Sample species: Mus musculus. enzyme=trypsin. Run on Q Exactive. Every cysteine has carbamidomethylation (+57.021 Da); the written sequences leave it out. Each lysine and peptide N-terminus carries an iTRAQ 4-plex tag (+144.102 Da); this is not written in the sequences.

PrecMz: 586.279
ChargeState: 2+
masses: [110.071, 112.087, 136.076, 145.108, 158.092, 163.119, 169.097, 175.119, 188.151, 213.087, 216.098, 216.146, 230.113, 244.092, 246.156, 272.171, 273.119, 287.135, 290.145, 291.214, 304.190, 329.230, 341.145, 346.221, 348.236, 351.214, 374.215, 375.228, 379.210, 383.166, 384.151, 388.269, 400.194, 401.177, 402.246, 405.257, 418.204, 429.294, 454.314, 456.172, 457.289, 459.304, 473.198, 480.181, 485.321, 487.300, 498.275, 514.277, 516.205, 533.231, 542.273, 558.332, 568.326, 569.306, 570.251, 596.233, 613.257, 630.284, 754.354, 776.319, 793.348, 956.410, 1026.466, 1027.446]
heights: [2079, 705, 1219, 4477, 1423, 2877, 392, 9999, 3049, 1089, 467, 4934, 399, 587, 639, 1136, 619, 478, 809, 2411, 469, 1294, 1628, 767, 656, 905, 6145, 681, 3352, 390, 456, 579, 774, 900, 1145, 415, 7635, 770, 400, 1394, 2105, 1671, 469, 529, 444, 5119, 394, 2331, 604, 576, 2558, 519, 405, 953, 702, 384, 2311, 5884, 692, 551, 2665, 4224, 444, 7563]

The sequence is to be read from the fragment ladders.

The neutral mass is 1170.543 Da for the 2+ precursor at m/z 586.279.

y series, C-terminal end first, starting from the mass of water plus a proton (19.018):
y1 175.119: +156.101 = R
y2 290.145: +115.026 = D
y3 418.204: +128.059 = Q
y4 533.231: +115.027 = D
y5 630.284: +97.053 = P
y6 793.348: +163.064 = Y
y7 956.410: +163.062 = Y
From the final y ion to the whole peptide (MH+): 215.14 = A with the terminal +144.10

b series, N-terminal end first, starting from the mass of a proton (1.007):
b1 216.146: +215.139 = A with the terminal +144.10
b2 379.210: +163.064 = Y
b3 542.273: +163.063 = Y
b5 754.354: +212.081 = tentatively D + P, order unknown
(MH+ - H2O) less the final b ion: 399.19 = a gap (residues unknown)

The matching sequence is AYYPDQDR, which has a calculated mass of 1170.543 Da.

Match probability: 99%
Identified fragments: 175.119 [y(1)]; 290.145 [y(2)]; 418.204 [y(3)]; 533.231 [y(4)]; 630.284 [y(5)]; 793.348 [y(6)]; 956.410 [y(7)]; 216.146 [b(1)]; 379.210 [b(2)]; 542.273 [b(3)]; 754.354 [b(5)]; 158.092 [y(1)-NH3]; 273.119 [y(2)-NH3]; 400.194 [y(3)-H2O]; 401.177 [y(3)-NH3]; 516.205 [y(4)-NH3]; 613.257 [y(5)-NH3]; 776.319 [y(6)-NH3]; 188.151 [a(1)]; 351.214 [a(2)]; 514.277 [a(3)]; 213.087 [internal PD]; 216.098 [internal DQ-CO]; 244.092 [internal DQ]; 341.145 [internal PDQ]; 456.172 [internal PDQD]; 112.087 [imm(R-NH3)]; 136.076 [imm(Y)]; 145.108 [intact tag]